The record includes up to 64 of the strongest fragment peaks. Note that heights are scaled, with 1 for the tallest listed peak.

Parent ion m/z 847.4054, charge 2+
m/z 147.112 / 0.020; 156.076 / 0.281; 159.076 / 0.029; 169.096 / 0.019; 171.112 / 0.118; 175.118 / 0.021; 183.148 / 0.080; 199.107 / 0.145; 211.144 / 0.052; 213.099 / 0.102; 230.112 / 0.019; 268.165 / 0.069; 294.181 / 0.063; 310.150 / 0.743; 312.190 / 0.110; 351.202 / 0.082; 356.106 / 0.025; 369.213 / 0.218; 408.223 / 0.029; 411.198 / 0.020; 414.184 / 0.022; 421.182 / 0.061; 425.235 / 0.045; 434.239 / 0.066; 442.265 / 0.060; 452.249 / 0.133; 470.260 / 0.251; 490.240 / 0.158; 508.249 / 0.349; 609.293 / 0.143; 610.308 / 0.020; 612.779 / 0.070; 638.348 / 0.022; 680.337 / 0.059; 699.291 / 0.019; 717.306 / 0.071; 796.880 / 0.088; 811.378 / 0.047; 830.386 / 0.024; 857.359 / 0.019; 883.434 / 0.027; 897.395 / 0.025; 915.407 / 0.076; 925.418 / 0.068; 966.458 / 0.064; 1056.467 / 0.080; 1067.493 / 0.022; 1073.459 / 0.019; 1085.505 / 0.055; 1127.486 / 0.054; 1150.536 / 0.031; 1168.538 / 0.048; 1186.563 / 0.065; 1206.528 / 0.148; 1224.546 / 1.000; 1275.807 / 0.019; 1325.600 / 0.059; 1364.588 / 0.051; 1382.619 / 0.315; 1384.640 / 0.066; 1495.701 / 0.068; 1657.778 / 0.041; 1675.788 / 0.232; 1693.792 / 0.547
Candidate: TPIGTPAMNMATPTPGH
Confidence: 99%
PTMs: none | Chemical formula: C72H116N20O23S2 | Monoisotopic mass: 1692.7964 Da | Share of listed intensity explained: 86% | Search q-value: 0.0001 | From protein: Splicing factor 3B subunit 1 (SF3B1, O75533) | Position in protein: 358-374 | Taxon: Homo sapiens | Measured neutral mass: 1692.796 Da | Cleavage: one end was not made by the enzyme
Assignments: 1224.546 y12, 310.150 y3, 1693.792 precursor, 508.249 y5, 1382.619 y14, 156.076 y1, 470.260 b5, 369.213 b4, 490.240 y5-H2O, 1206.528 y12-H2O, 199.107 b2, 609.293 y6, 452.249 b5-H2O, 171.112 a2, 312.190 b3, 213.099 y2, 796.880 y16²⁺, 351.202 b4-H2O, 183.148 internal PI-CO, 1056.467 y10, 612.779 y12²⁺, 268.165 internal PIG, 925.418 y9, 1495.701 y15, 1384.640 b14, 1186.563 b12, 294.181 b3-H2O, 442.265 a5, 1325.600 y13, 680.337 y7, 1085.505 b11, 1127.486 y11, 211.144 internal PI, 1364.588 y14-H2O, 1168.538 b12-H2O, 811.378 y8, 159.076 internal GT, 883.434 b9, 1067.493 b11-H2O, 638.348 b7, 411.198 y4, 169.096 internal PA

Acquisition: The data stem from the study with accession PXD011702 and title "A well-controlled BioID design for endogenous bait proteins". This one is from Homo sapiens. Experimental condition: strain: HCT116; material: cells; treatment: doxorubicin and biotin; dose: doxorubicin 1 µM; biotin 50 µM; time: 24 h; medium: McCoy's 5A with dialyzed FBS; extract: streptavidin enrichment of biotinylated proteins. Enzyme: trypsin. What were the spectra measured on? Q Exactive. The software merged each recognised isotope cluster into one peak at charge 1.